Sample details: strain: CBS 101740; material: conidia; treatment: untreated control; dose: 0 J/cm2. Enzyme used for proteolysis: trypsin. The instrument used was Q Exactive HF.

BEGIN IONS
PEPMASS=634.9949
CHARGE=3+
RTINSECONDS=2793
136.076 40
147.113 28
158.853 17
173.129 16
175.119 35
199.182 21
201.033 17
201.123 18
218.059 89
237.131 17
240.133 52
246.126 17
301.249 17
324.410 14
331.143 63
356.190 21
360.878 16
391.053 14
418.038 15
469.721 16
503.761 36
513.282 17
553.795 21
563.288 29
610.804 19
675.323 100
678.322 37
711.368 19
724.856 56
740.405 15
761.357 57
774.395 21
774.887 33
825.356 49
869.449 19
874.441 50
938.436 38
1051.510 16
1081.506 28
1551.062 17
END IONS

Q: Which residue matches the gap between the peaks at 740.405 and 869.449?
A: Subtraction gives 129.044, which matches the residue mass of glutamate (E) (129.043).

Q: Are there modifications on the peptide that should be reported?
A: Nope.

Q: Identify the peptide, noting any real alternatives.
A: RGADLLNEHVDEVVHVT [0.99]

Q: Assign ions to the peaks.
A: 201.123: y2-H2O, 356.190: y3, 503.761: b9(2+), 513.282: b5, 610.804: b11(2+), 675.323: b12(2+), 724.856: b13(2+), 740.405: b7, 774.395: b14(2+), 869.449: b8

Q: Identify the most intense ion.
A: The peak at m/z 675.323 belongs to b12(2+), i.e. the first 12 residues (RGADLLNEHVDE), charge 2+.

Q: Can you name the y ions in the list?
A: y3.

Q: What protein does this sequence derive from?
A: Nephrocystin 3-like N-terminal domain-containing protein (ASPBRDRAFT_162737, A0A1L9U5M6), residues 1490 to 1506.

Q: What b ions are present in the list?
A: b5, b7, b8, b9, b11, b12, b13 and b14.